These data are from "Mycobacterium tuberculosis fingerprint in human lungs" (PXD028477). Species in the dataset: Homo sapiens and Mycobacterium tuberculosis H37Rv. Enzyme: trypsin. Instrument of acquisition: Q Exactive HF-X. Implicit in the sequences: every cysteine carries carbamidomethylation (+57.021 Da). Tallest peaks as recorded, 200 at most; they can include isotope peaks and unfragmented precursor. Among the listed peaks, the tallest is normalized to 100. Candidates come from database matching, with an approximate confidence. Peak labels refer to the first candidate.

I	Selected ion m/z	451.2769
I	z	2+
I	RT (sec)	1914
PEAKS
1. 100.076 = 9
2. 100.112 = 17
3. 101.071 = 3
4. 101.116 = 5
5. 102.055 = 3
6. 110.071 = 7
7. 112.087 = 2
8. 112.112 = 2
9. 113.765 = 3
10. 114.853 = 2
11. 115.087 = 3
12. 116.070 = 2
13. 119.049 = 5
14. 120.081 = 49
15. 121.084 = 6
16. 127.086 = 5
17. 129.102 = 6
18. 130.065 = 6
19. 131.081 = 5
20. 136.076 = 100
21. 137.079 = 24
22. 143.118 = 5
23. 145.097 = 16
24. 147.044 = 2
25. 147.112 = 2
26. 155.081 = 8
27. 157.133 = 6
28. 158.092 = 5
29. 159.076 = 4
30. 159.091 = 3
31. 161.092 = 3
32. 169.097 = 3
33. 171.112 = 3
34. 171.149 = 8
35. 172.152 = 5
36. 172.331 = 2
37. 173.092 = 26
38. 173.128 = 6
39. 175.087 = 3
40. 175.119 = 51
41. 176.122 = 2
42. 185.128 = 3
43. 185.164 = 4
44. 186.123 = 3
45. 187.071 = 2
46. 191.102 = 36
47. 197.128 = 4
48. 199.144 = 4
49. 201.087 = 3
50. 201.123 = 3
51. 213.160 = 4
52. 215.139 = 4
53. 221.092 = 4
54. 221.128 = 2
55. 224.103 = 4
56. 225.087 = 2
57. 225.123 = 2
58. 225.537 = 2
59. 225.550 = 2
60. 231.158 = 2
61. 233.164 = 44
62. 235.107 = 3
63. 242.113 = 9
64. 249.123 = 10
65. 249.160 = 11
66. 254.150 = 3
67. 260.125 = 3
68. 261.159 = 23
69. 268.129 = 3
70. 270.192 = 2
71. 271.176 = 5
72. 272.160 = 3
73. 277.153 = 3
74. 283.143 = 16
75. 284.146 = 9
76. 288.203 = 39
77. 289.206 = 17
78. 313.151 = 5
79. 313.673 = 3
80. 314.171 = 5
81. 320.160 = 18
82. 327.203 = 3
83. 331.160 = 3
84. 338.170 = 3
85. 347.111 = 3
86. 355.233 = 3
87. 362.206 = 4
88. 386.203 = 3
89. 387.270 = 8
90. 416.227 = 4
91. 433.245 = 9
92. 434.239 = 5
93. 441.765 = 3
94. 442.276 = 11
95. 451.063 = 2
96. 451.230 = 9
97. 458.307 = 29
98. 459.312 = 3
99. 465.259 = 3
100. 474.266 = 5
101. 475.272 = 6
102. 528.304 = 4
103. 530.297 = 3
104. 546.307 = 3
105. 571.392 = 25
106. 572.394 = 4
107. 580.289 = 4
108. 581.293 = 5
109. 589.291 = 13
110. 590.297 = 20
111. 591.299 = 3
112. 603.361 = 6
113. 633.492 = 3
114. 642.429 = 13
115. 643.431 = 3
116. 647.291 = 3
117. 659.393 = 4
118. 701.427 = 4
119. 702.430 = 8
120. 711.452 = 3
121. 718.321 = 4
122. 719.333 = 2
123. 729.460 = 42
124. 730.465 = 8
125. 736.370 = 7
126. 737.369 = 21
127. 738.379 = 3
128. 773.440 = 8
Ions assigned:
mz,ion
175.119,y1+ +R
288.203,y2+ +I
387.270,y3+ +V
458.307,y4+ +A
571.392,y5+ +L
642.429,y6+ +A
729.460,y7+ +S
173.092,b2+ +AT
260.125,b3+ +S
331.160,b4+ +A
158.092,y1-NH3+
270.192,y2-H2O+
271.176,y2-NH3+
711.452,y7-H2O+
155.081,b2-H2O+
242.113,b3-H2O+
313.151,b4-H2O+
145.097,a2+
442.276,p-H2O++
254.150,int SAL-H2O
272.160,int SAL
355.233,int ALAV
112.087,Imm-R-NH3
176.122,y1+ M+1
289.206,y2+ M+1
459.312,y4+ M+1
572.394,y5+ M+1
643.431,y6+ M+1
730.465,y7+ M+1
Top hit: ATSALAVIR - near certain, 99%
Theoretical neutral mass: 900.5393 Da | Mass error: -0.0 ppm | Intensity explained: 32% | Bond coverage: 7 of 8 | Protein match: Membrane protein (A4S10_03242, A0A066RUH0) | Location: 11-19